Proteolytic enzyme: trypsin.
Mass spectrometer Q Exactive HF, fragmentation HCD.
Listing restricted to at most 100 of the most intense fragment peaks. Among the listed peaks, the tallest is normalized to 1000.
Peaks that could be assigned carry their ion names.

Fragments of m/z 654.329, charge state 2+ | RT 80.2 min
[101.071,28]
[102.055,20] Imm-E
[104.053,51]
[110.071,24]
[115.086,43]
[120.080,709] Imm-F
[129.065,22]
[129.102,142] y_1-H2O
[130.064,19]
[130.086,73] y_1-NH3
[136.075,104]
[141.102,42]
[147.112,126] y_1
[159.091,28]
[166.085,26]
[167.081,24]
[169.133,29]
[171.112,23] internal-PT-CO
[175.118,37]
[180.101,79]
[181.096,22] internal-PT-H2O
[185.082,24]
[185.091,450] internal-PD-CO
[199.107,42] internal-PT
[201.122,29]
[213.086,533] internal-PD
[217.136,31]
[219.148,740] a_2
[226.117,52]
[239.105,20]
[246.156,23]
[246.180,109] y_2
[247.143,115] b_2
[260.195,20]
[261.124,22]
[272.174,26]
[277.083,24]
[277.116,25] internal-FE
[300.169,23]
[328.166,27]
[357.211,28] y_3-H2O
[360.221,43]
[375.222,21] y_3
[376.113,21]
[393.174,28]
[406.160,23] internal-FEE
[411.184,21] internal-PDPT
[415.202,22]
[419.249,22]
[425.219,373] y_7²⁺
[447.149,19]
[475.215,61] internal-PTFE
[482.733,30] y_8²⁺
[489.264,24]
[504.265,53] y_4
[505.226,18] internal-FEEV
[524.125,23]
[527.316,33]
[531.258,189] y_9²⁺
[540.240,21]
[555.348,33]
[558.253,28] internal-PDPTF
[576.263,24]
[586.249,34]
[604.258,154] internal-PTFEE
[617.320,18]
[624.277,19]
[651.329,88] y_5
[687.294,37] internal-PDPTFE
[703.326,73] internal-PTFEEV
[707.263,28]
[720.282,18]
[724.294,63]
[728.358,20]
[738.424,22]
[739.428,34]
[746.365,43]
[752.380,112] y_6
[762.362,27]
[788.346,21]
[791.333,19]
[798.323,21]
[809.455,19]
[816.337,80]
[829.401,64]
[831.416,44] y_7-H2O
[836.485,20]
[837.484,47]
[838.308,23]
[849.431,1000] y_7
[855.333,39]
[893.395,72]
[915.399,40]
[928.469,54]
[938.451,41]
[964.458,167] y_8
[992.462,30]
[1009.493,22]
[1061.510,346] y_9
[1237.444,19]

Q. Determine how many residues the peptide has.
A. The peptide has 11 residues.

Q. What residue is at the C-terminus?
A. Residue: lysine (K).

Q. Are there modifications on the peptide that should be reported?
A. No, there is none to report.

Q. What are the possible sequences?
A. FVPDPTFEEVK
Estimated confidence: 99%

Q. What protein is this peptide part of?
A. Alpha-glucan phosphorylase 1 (PHS1, Q9LIB2, Arabidopsis thaliana), residues 858 to 868; number of other genes with the same peptide: 5.

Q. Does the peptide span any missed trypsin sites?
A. No, none.

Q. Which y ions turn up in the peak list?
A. y1, y2, y3, y4, y5, y6, y7, y8 and y9.

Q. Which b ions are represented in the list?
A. b2.